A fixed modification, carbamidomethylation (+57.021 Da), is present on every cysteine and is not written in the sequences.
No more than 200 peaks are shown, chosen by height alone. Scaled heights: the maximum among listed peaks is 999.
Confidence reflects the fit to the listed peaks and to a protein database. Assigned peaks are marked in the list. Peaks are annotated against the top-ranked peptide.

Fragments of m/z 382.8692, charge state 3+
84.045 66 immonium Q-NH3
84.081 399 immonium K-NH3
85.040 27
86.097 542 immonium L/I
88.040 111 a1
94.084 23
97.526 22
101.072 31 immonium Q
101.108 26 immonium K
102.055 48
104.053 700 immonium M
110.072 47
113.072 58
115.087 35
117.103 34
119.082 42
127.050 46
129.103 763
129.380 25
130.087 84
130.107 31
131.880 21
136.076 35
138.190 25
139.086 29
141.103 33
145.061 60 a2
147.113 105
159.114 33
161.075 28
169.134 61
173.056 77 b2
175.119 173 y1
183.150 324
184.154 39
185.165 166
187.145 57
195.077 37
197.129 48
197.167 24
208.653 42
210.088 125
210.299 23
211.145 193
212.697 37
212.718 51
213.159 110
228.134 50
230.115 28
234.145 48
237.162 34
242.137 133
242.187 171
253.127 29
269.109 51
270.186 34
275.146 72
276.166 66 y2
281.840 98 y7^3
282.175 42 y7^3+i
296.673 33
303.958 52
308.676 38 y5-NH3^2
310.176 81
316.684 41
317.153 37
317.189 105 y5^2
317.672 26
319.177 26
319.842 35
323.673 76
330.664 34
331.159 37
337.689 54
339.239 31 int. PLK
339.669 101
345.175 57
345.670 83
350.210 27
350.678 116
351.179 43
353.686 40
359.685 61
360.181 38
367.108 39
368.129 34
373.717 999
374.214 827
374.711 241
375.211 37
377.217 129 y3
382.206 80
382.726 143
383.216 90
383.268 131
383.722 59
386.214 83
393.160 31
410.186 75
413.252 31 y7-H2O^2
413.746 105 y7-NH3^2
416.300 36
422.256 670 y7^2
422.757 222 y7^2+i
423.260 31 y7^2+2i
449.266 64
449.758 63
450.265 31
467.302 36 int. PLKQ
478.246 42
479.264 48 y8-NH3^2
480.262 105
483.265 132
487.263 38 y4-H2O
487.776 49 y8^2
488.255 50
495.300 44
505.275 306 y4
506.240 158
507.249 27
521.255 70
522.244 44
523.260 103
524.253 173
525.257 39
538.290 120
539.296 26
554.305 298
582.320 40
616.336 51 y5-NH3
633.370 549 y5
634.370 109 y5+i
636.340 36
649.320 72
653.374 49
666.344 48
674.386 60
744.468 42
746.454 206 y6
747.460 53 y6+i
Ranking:
#1 DGMPLKQTTR: 0.99
Modifications: none; Mass error: -0.5 ppm; Explained intensity: 35%; Backbone bonds with an ion: 8 of 9; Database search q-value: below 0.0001; Neutral mass: 1145.586 Da; Order not fixed by the main ion series: D1-G2

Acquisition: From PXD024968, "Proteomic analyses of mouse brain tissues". Taxon: Mus musculus. Digestion: trypsin. The peptide ions were fragmented by HCD; the mass spectrometer was Q Exactive HF.